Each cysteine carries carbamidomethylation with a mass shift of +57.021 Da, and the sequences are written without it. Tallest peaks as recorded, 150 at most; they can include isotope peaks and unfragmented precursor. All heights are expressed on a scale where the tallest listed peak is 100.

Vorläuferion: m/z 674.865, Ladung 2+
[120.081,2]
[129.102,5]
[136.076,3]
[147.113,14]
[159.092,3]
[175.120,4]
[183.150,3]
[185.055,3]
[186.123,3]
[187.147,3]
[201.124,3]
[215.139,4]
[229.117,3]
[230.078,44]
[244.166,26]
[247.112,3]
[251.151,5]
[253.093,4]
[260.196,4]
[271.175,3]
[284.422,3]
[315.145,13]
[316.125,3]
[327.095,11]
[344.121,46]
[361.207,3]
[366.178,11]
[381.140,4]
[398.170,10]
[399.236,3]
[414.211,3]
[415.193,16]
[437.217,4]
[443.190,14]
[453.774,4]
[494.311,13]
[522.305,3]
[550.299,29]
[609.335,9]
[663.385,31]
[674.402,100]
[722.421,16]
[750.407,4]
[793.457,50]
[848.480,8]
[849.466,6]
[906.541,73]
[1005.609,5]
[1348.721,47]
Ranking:
1. DNNVLAIDHLPK [99%]
Modified residues: none
Calculated monoisotopic mass: 1347.7147 Da
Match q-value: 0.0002
Taxon: Trichoplusia ni
Precursor neutral mass: 1347.715 Da
Order not fixed by the main ion series: D1-N2, H9-L10
Peak annotations:
  147.113 y1 +K
  244.166 y2 +P
  494.311 y4 +HL
  609.335 y5 +D
  722.421 y6 +I
  793.457 y7 +A
  906.541 y8 +L
  453.774 y8^2
  1005.609 y9 +V
  230.078 b2 +DN
  344.121 b3 +N
  443.190 b4 +V
  129.102 y1-18
  327.095 b3-17
  316.125 a3
  415.193 a4
  1348.721 precursor
  201.124 int(ID-28)
  229.117 int(ID)
  251.151 int(HL)
  253.093 int(DH)
  366.178 int(IDH)
  437.217 int(AIDH)

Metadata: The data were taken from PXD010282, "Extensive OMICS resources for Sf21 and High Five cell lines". Species listed for the study: Spodoptera frugiperda and Trichoplusia ni. Sample details: strain: High Five; material: cells; extract: tryptic peptides, high pH reversed-phase prefractionated; method: MaxQuant Andromeda peak list, HCD FTMS. Digest: trypsin. Processing: isotope clusters collapsed and converted to charge 1; other peaks left as measured.